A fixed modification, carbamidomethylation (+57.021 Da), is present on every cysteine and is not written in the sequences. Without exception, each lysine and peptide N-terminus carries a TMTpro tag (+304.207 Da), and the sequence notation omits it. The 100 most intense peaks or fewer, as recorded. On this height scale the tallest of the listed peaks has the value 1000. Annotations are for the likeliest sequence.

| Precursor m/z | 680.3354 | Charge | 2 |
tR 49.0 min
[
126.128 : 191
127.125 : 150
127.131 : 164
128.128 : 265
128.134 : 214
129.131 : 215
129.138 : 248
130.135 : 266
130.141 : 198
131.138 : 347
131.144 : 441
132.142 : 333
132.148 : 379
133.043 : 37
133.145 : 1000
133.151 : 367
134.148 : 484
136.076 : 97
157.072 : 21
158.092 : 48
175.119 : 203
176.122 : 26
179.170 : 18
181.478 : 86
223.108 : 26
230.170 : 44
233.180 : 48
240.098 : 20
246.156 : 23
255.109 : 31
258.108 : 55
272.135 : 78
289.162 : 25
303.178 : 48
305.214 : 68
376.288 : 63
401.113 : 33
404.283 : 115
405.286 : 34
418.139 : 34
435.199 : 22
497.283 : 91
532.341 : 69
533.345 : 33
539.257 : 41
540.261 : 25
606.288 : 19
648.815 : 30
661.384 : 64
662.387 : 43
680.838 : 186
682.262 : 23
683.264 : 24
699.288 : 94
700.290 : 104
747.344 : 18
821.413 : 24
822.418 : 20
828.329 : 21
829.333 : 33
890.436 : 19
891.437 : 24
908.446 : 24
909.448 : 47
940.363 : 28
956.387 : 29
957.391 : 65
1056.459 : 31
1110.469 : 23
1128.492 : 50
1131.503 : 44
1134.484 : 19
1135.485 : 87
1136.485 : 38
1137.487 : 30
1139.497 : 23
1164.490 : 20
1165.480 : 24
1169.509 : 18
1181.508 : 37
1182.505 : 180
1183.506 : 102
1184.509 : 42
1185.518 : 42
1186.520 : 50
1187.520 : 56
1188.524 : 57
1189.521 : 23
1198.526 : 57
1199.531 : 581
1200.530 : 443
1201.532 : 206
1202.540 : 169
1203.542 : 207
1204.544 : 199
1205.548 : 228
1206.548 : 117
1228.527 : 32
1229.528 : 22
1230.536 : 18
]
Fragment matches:
175.119 → y1 +R
289.162 → y2 +N
539.257 → y4 +SY
699.288 → y5 +C
828.329 → y6 +E
956.387 → y7 +Q
404.283 → b1 +V
532.341 → b2 +Q
661.384 → b3 +E
821.413 → b4 +C
908.446 → b5 +S
158.092 → y1-NH3
272.135 → y2-NH3
435.199 → y3-NH3
682.262 → y5-NH3
890.436 → b5-H2O
376.288 → a1
418.139 → internal QEC
133.043 → immonium C(cam)
136.076 → immonium Y
305.214 → tag ion
126.128 → reporter
127.125 → reporter
127.131 → reporter
128.128 → reporter
128.134 → reporter
129.131 → reporter
129.138 → reporter
130.135 → reporter
130.141 → reporter
131.138 → reporter
131.144 → reporter
132.142 → reporter
132.148 → reporter
133.145 → reporter
133.151 → reporter
134.148 → reporter
176.122 → y1+i
405.286 → b1+i
533.345 → b2+i
540.261 → y4+i
662.387 → b3+i
822.418 → b4+i
Proposed peptides:
#1 VQECSYNR	firm
Elemental formula: C50[13C]7H91N15[15N]2O19S
Theoretical neutral mass: 1358.6573 Da
Precursor error: -0.8 ppm
Taxon: Mus musculus
Neutral mass: 1358.656 Da

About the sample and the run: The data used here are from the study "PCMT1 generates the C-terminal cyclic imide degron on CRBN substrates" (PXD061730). The study covers Homo sapiens and Mus musculus. Sample conditions: run type: fraction series; material: hippocampus; tmt channels: wild type and Crbn knockout mice (4 each); fraction: 14. Enzyme used for proteolysis: trypsin. Note that the data were acquired on Orbitrap Eclipse with HCD fragmentation.